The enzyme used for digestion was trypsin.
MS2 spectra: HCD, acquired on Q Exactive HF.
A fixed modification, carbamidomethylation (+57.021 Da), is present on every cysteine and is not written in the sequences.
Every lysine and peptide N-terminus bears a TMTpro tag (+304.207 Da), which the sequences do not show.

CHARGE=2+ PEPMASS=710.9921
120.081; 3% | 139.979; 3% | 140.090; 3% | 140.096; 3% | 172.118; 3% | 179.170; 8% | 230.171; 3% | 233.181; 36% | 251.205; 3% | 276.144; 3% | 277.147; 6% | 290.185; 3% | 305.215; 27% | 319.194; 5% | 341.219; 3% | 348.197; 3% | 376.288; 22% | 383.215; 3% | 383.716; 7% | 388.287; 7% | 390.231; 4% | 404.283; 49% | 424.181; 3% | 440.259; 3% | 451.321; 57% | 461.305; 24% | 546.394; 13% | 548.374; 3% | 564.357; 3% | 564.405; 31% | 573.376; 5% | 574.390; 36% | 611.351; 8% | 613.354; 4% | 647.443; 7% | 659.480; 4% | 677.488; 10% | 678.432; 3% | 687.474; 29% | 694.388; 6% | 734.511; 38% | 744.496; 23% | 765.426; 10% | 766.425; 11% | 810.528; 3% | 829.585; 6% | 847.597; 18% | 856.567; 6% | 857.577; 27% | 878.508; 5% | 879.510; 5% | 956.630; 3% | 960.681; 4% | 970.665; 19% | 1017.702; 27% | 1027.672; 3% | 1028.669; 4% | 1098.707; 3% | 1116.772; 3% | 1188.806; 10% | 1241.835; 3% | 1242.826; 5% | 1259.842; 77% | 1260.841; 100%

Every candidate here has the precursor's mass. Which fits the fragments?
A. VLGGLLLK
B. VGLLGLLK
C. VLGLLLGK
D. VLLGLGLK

B; VGLLGLLK. Matched b and y ions stand at 10 for A, 14 for B, 8 for C and 8 for D.

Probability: 99%
Fragment annotation: 451.321 -> y1, 564.405 -> y2, 677.488 -> y3, 734.511 -> y4, 847.597 -> y5, 960.681 -> y6, 1017.702 -> y7, 404.283 -> b1, 461.305 -> b2, 574.390 -> b3, 687.474 -> b4, 744.496 -> b5, 857.577 -> b6, 970.665 -> b7, 659.480 -> y3-18, 376.288 -> a1, 546.394 -> a3, 829.585 -> a6, 341.219 -> internal GLLG, 305.215 -> intact tag